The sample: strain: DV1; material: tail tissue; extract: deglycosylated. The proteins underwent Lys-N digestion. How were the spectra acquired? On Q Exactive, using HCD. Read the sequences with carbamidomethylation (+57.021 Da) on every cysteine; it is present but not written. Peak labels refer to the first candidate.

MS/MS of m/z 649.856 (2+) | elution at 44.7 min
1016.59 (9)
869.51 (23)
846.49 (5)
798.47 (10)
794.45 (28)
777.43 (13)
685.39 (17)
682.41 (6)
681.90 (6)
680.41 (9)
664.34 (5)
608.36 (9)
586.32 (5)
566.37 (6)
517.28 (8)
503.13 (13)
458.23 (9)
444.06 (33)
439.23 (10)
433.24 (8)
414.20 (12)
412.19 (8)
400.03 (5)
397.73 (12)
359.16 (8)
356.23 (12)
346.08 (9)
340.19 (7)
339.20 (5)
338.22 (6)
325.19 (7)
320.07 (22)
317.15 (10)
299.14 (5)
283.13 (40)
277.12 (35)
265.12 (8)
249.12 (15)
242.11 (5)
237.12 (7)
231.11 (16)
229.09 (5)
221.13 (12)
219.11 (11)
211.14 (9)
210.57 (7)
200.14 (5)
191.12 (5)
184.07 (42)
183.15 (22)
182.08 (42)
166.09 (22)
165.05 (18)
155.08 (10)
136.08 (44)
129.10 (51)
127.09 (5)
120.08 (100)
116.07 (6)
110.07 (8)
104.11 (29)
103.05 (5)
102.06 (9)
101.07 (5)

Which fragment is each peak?
182.08 y1, 283.13 y2, 586.32 b5, 685.39 b6, 798.47 b7, 869.51 b8, 265.12 y2-H2O, 412.19 y3-H2O, 211.14 b2-NH3, 359.16 int(TEQ), 433.24 int(LAFT), 458.23 int(VTEQ), 101.07 imm. Q, 102.06 imm. E, 120.08 imm. F, 136.08 imm. Y

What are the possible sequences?
KVTEQVLAFTY, 99%